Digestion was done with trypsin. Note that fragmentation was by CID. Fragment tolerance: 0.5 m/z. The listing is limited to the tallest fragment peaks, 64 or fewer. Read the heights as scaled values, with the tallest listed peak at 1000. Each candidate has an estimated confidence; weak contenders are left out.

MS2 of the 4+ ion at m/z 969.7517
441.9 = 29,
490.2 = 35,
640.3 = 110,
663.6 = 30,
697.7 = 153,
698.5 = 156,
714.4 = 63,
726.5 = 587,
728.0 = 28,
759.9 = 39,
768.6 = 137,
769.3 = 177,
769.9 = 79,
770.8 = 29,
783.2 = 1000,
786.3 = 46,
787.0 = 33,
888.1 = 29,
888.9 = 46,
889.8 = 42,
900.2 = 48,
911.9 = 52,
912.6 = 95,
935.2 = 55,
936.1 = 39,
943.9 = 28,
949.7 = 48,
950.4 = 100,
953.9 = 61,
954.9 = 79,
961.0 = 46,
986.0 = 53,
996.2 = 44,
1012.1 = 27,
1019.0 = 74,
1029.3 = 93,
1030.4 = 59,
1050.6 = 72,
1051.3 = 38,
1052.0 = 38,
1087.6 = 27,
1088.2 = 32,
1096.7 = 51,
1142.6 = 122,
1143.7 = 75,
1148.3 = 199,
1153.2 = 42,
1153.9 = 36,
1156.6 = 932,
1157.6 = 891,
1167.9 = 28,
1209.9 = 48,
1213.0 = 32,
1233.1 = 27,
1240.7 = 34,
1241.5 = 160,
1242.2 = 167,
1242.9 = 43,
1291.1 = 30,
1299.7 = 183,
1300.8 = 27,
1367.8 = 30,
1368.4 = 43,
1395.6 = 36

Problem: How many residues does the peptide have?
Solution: The peptide has 30 residues.

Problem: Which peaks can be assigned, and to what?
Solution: 490.2 is y2 | 714.4 is y4 | 986.0 is y15 2+ | 1050.6 is y16 2+ | 1156.6 is y18 2+ | 1213.0 is y19 2+ | 1241.5 is y20 2+ | 1367.8 is y22 2+ | 1029.3 is b7 | 1142.6 is b8 | 640.3 is b9 2+ | 697.7 is b10 2+ | 726.5 is b11 2+ | 783.2 is b12 2+ | 1096.7 is b18 2+ | 1153.2 is b19 2+ | 1030.4 is b7 isotope | 1143.7 is b8 isotope

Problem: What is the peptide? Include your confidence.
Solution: (tmt)-IELTLTELHDGLPDETANLLNEQNC(cam)VSHNK(tmt)
Assignment confidence: confident, 99%

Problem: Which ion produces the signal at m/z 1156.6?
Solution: For m/z 1156.6, the assignment is y18 2+: the last 18 residues (PDETANLLNEQNCVSHNK), charge 2+.

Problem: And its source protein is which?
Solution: Metal transporter CNNM2 (Cnnm2, Q3TWN3), residues 835 to 864.

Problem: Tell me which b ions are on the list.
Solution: b7, b8, b9, b10, b11, b12, b18 and b19.

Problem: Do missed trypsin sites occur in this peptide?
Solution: Zero.